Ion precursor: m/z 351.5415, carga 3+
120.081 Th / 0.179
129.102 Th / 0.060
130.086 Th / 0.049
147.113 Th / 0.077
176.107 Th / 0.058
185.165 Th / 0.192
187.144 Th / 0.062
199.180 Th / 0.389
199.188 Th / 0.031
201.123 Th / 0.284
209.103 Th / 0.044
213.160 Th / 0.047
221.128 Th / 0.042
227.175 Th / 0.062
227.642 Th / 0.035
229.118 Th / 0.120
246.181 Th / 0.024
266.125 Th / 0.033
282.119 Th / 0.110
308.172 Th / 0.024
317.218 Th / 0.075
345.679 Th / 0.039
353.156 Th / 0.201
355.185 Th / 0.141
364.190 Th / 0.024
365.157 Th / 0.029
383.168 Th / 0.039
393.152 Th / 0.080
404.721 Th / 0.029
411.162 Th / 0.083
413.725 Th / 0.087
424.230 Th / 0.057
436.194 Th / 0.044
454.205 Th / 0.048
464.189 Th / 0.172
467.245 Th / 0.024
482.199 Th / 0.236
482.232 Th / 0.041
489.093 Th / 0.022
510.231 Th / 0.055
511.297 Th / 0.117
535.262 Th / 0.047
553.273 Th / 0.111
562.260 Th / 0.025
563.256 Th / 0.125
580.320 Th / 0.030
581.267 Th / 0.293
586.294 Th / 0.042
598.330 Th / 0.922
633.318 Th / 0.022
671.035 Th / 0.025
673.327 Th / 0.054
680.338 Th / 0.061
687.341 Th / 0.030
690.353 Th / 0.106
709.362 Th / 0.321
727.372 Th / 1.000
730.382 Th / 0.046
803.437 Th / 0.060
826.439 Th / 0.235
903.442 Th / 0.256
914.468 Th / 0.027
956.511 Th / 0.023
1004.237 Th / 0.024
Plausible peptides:
* IIVESGHAVK [0.99]
Monoisotopic mass: 1051.6026 Da; Error: +0.1 ppm; Bond coverage: 8 of 9; Protein: Ribitol-5-phosphate cytidylyltransferase 2 (tarI2, P65176); Organism: Staphylococcus aureus; Stretches of unproven order: none
Annotation: 129.102 y1-H2O, 130.086 y1-NH3, 147.113 y1, 185.165 int IV-CO, 199.180 a2, 201.123 int VE-CO, 209.103 int HA, 213.160 int IV, 227.175 b2, 227.642 y4^2, 229.118 int VE, 246.181 y2, 266.125 int GHA, 282.119 int SGH, 308.172 int HAV, 317.218 y3, 353.156 int SGHA, 355.185 y7-H2O^2, 364.190 y7^2, 404.721 y8-H2O^2, 411.162 int ESGH, 413.725 y8^2, 511.297 y5, 580.320 y6-H2O, 598.330 y6, 709.362 y7-H2O, 727.372 y7, 826.439 y8

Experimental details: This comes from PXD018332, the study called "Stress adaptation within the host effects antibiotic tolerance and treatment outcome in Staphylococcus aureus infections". The sample is from Staphylococcus aureus. Recorded for this sample: extract: insoluble protein fraction, trypsin digest. Cleavage enzyme: trypsin. Instrument of acquisition: Q Exactive.